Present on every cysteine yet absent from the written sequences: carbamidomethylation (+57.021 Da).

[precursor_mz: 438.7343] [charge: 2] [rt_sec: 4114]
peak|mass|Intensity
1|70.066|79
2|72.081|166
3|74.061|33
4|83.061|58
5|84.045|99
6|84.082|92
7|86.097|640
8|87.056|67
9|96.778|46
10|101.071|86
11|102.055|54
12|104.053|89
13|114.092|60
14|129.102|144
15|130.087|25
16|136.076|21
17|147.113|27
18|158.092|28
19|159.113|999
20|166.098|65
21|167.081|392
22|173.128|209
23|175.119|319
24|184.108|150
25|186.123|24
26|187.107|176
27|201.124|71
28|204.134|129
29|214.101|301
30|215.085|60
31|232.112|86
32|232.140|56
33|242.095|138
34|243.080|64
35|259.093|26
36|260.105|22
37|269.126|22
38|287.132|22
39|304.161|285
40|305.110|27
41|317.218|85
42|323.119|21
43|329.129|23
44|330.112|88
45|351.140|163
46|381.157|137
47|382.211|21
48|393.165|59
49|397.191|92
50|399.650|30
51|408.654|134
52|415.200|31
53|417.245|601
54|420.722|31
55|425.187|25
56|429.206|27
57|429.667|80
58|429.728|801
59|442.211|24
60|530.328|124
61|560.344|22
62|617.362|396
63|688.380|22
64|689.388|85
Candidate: QMSLLER
Match probability: 99%
From protein: NADP-specific glutamate dehydrogenase (gdhA, P00370); Organism: Escherichia coli
Assignments:
y1 +R 175.119
y2 +E 304.161
y3 +L 417.245
y4 +L 530.328
y5 +S 617.362
b2 +QM 260.105
y1-NH3 158.092
y2-NH3 287.132
b2-H2O 242.095
b2-NH3 243.080
b3-H2O 329.129
b3-NH3 330.112
b4-H2O 442.211
a1 101.071
a2 232.112
precursor-H2O++ 429.728
int(SL-CO) 173.128
int(SL) 201.124
imm. E-H2O 84.045
imm. L/I 86.097
imm. E 102.055
imm. M 104.053

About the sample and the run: The study covers Escherichia coli and Bacillus subtilis subsp. subtilis 6051-HGW. Cell pellets lysed in SDS/DTT buffer at 95 °C, FASP tryptic digestion; 400-800 ng peptides on C18 precolumn and 50 cm PepMap C18 column, 140 min gradient, Q Exactive Plus, MS1 resolution 70,000, data-dependent MS/MS. Sample details: strain: K12; material: cells; medium: M9 minimal medium with glucose; treatment: glucose-2-13C labeling; dose: 0% 13C2 glucose (natural abundance). The peptides come from proteins digested with trypsin. Precursors were fragmented using HCD; instrument: Q Exactive Plus.